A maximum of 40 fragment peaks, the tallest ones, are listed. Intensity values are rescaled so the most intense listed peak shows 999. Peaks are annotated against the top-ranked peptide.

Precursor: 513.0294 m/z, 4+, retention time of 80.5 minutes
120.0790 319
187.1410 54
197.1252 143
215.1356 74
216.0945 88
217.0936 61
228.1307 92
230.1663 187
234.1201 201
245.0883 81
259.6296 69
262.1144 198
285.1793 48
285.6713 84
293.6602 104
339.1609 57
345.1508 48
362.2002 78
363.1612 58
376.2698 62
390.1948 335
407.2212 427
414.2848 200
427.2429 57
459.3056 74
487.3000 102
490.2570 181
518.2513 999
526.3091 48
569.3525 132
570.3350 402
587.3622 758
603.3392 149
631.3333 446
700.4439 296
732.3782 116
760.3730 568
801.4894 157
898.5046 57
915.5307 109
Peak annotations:
  376.2698 y1
  459.3056 y2
  587.3622 y3
  700.4439 y4
  801.4894 y5
  915.5307 y6
  390.1948 b1
  518.2513 b2
  631.3333 b3
  760.3730 b4
  569.3525 y3-18
  570.3350 y3-17
  285.1793 y3-18(2+)
  285.6713 y3-17(2+)
  898.5046 y6-17
  362.2002 a1
  490.2570 a2
  603.3392 a3
  732.3782 a4
  187.1410 int TL-28
  197.1252 int TL-18
  215.1356 int TL
  216.0945 int NT
  228.1307 int IN
  234.1201 int NF-28
  262.1144 int NF
  345.1508 int FNT-18
  363.1612 int FNT
  120.0790 Imm-F
  230.1663 tag ion
Ranked matches:
  [+229.1629]-C[+57.0215]QLEINFNTLQT[-18.0106]K[+229.1629] [good]
Modified residues: a TMT 6/10/11-plex tag on the N-terminus, carbamidomethylation on C1, dehydration on T12 and a TMT 6/10/11-plex tag on K13 | Calculated monoisotopic mass: 2048.1130 Da | Precursor error: -12.0 ppm

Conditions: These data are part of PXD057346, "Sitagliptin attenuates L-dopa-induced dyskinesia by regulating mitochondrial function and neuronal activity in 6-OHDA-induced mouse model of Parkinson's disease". The analysed material came from Mus musculus. Striatal proteins digested on S-Trap with trypsin/LysC, TMT 11-plex labelled, pooled, high-pH reversed-phase fractionated into 24 fractions; nanoLC on C18 with Orbitrap Exploris 240 plus FAIMS Pro (CV -45/-60), HCD MS/MS. Experimental condition: run type: fraction series; material: striatum; mixed conditions: vehicle + L-dopa and sitagliptin + L-dopa; fraction: fraction 11. Cleavage enzyme: trypsin. MS2 spectra: HCD, acquired on Orbitrap Exploris 240.